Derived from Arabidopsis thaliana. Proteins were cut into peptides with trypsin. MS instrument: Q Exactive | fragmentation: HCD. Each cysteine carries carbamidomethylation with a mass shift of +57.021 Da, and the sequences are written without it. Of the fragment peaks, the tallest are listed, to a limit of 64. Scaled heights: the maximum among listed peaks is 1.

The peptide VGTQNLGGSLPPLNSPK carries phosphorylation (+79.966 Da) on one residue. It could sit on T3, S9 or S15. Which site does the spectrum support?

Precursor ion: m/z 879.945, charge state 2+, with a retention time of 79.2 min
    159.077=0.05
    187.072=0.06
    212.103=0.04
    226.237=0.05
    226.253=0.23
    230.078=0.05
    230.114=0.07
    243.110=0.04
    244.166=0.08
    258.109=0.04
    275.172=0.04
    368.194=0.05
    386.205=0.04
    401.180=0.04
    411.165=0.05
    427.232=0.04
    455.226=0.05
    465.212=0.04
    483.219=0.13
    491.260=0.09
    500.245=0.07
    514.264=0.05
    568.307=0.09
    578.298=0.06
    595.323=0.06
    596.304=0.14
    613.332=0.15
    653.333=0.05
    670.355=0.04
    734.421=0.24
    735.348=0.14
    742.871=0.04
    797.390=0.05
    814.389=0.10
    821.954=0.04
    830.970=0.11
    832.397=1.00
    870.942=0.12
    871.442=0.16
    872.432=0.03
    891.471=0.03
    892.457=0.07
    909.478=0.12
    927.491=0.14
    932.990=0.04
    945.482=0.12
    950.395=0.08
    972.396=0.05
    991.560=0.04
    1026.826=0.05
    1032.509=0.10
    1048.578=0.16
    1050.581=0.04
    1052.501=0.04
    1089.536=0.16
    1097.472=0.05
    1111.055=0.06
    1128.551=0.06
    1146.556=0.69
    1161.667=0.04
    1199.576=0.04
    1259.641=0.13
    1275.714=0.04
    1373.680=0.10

A fit to y6 at 735.348, y7 at 832.397 and b10 at 927.491 is obtained with S15 and not with S9. What is seen for y7 at 832.397, y10 at 1089.536 and y11 at 1146.556 fits S15 and does not fit T3. The modified site is S15, giving VGTQNLGGSLPPLNS[+79.9663]PK.

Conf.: 99%
Interpreted peaks:
- 832.397: y7
- 1146.556: y11
- 734.421: y7-H3PO4
- 871.442: parent-H2O^2 13C
- 1089.536: y10
- 1048.578: y11-H3PO4
- 613.332: b6
- 927.491: b10
- 735.348: y6
- 596.304: b6-NH3
- 483.219: b5-NH3
- 1259.641: y12
- 870.942: parent-H2O^2
- 909.478: b10-H2O
- 945.482: y8
- 1373.680: y13
- 1032.509: y9
- 244.166: y2
- 500.245: b5
- 230.114: int TQ
- 1128.551: y11-H2O
- 595.323: b6-H2O
- 368.194: b4-H2O
- 411.165: y3
- 653.333: b7-NH3
- 159.077: int GT
- 1275.714: y13-H3PO4
- 427.232: y4-H3PO4
- 212.103: int TQ-H2O
- 386.205: b4
- 243.110: int QN
- 401.180: int GTQN
- 670.355: b7
- 991.560: y10-H3PO4
- 1161.667: y12-H3PO4